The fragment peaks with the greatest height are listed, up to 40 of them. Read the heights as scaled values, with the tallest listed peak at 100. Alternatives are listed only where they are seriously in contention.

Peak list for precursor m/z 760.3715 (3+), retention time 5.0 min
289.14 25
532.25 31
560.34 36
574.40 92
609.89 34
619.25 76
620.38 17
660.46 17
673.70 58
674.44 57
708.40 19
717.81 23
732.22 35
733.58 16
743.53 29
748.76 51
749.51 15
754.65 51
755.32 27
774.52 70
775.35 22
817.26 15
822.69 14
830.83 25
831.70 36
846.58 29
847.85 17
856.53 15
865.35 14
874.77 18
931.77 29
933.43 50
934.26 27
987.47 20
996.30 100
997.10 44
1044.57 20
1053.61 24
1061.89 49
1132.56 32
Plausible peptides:
- [TMT6plex]-RNC[Carbamidomethyl]LGTSEAQSNLSGGENR - 99%
Modified residues: a TMT 6/10/11-plex tag on the N-terminus and carbamidomethylation on C3; Chemical formula: C86[13C]4H152N31[15N]O35S; Monoisotopic mass: 2278.0923 Da; Precursor mass error: +0.2 ppm; Backbone bonds with an ion: 10 of 18; Protein match: Grainyhead-like protein 2 homolog (GRHL2, Q6ISB3); Neutral mass: 2278.093 Da; Residues the ladder does not order: R1-C3, L4-E8, N18-R19
What each peak is: y2+ = 289.14; y5+ = 532.25; b8++ = 574.40; b9++ = 609.89; y6+ = 619.25; y6+ M+1 = 620.38; b3+ = 660.46; b10++ = 673.70; b11-H2O++ = 708.40; b11++ = 717.81; y7+ = 732.22; precursor-H2O+++ = 754.65; b4-H2O+ = 755.32; b12++ = 774.52; b13++ = 830.83; y8+ = 846.58; b14-H2O++ = 865.35; b14++ = 874.77; b16++ = 931.77; y9+ = 933.43; y9+ M+1 = 934.26; b17++ = 996.30; y11+ = 1132.56

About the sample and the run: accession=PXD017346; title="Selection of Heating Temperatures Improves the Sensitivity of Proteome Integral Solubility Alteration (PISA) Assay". The sample derives from Homo sapiens. The sample: material: cell line lysate. The sample was digested using trypsin. Acquisition details: instrument Orbitrap Fusion, fragmentation CID. The fragment scans are low resolution (about ±0.5 m/z).